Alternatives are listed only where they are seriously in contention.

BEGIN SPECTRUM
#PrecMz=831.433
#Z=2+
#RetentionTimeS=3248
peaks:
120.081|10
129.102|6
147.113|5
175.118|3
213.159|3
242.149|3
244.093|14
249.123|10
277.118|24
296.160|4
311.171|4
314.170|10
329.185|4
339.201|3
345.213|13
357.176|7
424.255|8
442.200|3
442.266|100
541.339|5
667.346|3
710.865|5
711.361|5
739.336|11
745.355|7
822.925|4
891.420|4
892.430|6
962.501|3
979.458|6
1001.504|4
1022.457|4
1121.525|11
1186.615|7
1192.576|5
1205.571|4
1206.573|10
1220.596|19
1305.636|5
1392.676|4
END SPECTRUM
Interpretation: AGISFGKDDMVVPPTK
Conf.: 99%
Other contenders: none found
Chemical formula: C74H120N18O23S
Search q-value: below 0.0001
From protein: DNA-directed RNA polymerase subunit beta' (rpoC, A1B017)
Protein positions: 636-651
Protein's organism: Paracoccus denitrificans
Observed mass: 1660.851 Da
Order not shown by the fragments: A1-I3, G6-K7, P14-T15
Fragment ions: 120.081 immonium F; 129.102 y1-18; 147.113 y1; 242.149 b3; 296.160 internal PPT; 311.171 b4-18; 329.185 b4; 345.213 y3; 424.255 y4-18; 442.266 y4; 541.339 y5; 667.346 y12(2+); 710.865 y13(2+); 711.361 y13(2+)+i; 822.925 parent-17(2+); 891.420 b9; 1001.504 y9; 1022.457 b10; 1121.525 b11; 1186.615 y11; 1220.596 b12

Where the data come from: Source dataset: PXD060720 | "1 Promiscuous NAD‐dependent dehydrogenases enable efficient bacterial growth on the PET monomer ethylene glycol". The analysed material came from Paracoccus denitrificans SD1. Sample details: material: cells. Protease: trypsin. MS instrument: Orbitrap Exploris 480 | fragmentation: HCD.